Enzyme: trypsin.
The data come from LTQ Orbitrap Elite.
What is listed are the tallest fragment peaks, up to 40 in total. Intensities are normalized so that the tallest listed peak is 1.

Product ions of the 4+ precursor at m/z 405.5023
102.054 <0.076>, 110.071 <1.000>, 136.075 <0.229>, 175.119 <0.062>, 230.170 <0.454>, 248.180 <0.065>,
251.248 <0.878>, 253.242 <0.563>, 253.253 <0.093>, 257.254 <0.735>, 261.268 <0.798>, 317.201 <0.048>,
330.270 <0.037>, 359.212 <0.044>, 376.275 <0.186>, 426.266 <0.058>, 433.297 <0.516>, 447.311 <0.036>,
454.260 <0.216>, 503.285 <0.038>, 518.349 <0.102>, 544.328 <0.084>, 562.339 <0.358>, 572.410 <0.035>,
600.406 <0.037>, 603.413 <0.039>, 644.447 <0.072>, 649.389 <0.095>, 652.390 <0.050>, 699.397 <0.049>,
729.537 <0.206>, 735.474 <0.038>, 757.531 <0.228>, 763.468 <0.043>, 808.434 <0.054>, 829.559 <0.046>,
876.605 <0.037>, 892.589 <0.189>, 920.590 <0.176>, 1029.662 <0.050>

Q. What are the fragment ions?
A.
y1: 376.275
y2: 433.297
y3: 562.339
y4: 699.397
b2: 644.447
b3: 757.531
b4: 920.590
y3-H2O: 544.328
a3: 729.537
Imm-E: 102.054
Imm-H: 110.071
Imm-Y: 136.075
whole tag: 230.170

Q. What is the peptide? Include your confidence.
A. [TMT6plex]-K[TMT6plex]GIYHEGK[TMT6plex]
Reliability: 99%

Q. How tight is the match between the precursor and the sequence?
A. Calculation gives m/z 405.5026, hence an error of -0.6 ppm.

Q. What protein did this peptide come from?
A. protein-glutamine gamma-glutamyltransferase (MGAL_10B019005, A0A8B6HHP6), residues 546 to 553.

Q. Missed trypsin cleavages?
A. The missed-cleavage count is 1, with no cut after K1.

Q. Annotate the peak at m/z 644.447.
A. The signal at m/z 644.447 corresponds to b2, namely the first 2 residues (KG), charge 1+.